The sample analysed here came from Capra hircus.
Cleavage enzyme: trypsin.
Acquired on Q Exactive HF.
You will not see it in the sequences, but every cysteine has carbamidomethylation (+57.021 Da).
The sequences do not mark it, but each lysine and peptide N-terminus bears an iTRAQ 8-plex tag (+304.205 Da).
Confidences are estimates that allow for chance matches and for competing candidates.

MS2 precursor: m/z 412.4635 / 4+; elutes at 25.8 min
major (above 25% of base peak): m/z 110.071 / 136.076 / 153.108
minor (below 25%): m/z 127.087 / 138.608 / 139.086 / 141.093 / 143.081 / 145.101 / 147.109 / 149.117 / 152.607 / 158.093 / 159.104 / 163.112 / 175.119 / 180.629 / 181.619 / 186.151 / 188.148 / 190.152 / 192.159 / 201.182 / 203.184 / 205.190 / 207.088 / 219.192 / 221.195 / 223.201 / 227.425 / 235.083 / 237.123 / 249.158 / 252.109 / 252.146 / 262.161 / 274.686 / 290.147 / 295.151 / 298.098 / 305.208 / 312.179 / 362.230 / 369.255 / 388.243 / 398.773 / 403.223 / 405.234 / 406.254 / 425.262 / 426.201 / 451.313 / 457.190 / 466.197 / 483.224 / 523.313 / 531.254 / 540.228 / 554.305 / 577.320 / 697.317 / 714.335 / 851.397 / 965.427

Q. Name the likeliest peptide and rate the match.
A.
1. TYLNHCELHR - secure

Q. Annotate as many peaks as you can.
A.
110.071 → immonium H
136.076 → immonium Y
158.093 → y1-NH3
175.119 → y1
295.151 → y2-NH3
312.179 → y2
425.262 → y3
426.201 → y6^2
483.224 → y7^2
531.254 → y8-NH3^2
540.228 → int HCEL
554.305 → y4
714.335 → y5
851.397 → y6